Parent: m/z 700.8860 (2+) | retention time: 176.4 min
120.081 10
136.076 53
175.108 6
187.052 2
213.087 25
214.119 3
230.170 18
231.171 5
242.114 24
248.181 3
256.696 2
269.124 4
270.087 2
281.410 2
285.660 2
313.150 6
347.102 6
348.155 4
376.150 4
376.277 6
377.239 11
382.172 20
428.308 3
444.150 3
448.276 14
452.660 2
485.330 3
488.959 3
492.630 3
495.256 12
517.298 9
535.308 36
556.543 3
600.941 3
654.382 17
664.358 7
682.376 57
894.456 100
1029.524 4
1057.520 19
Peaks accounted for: 231.171 -> y2; 377.239 -> b1; 448.276 -> b2; 535.308 -> b3; 682.376 -> b4; 894.456 -> b6; 1057.520 -> b7; 517.298 -> b3-H2O; 654.382 -> a4; 1029.524 -> a7; 213.087 -> PD internal; 376.150 -> PDY internal; 120.081 -> imm. F; 136.076 -> imm. Y; 230.170 -> cleaved tag
Proposed sequence: [TMT6plex]-FASFPDYLVI (99%)
Calculated monoisotopic mass: 1399.7590 Da
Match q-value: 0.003
Precursor neutral mass: 1399.757 Da
Peptide ends: one end was not made by the enzyme

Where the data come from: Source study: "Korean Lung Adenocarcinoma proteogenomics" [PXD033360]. The sample comes from Homo sapiens. The sample: material: lung tissue; clinical group: never-smoker lung adenocarcinoma without EGFR or ALK alteration; extract: tryptic peptides, high-pH reversed-phase fraction, global proteome; fraction: 10. The protease here was trypsin. The peptide ions were fragmented by HCD; the mass spectrometer was Q Exactive.